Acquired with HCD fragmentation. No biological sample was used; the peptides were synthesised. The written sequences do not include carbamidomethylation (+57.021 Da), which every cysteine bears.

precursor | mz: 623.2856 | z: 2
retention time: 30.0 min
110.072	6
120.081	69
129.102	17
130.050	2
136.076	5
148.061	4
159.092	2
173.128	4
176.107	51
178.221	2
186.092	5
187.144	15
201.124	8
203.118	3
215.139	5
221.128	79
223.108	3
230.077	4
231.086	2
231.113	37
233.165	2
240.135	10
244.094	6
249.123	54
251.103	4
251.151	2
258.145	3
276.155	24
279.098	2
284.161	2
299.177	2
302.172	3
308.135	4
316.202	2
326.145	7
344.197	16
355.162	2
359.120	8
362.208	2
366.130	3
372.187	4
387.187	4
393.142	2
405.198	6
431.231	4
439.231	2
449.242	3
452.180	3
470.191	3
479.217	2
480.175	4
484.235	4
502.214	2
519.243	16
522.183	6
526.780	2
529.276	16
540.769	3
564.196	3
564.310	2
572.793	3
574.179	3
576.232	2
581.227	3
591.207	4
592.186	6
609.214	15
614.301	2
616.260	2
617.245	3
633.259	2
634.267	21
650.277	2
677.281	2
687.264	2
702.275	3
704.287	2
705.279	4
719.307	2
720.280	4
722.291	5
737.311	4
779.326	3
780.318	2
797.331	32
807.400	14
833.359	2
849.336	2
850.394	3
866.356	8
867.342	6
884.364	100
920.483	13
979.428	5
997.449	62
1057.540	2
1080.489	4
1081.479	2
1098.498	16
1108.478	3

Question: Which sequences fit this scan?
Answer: FTISYDNEKE (firm)

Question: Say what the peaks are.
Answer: {"148.061": "y1", "276.155": "y2", "405.198": "y3", "519.243": "y4", "634.267": "y5", "797.331": "y6", "884.364": "y7", "997.449": "y8", "249.123": "b2", "362.208": "b3", "449.242": "b4", "130.050": "y1-18", "258.145": "y2-18", "387.187": "y3-18", "502.214": "y4-17", "616.260": "y5-18", "617.245": "y5-17", "779.326": "y6-18", "866.356": "y7-18", "867.342": "y7-17", "231.113": "b2-18", "344.197": "b3-18", "431.231": "b4-18", "1081.479": "b9-17", "221.128": "a2", "173.128": "internal IS-28", "187.144": "internal TI-28", "201.124": "internal IS", "215.139": "internal TI", "223.108": "internal SY-28", "230.077": "internal DN", "244.094": "internal NE", "251.103": "internal SY", "279.098": "internal YD", "284.161": "internal TIS-18", "302.172": "internal TIS", "359.120": "internal DNE", "366.130": "internal SYD", "372.187": "internal NEK", "393.142": "internal YDN", "479.217": "internal ISYD", "480.175": "internal SYDN", "522.183": "internal YDNE", "120.081": "Imm-F", "136.076": "Imm-Y"}

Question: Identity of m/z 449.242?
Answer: m/z 449.242 corresponds to b4, i.e. the first 4 residues (FTIS), charge 1+.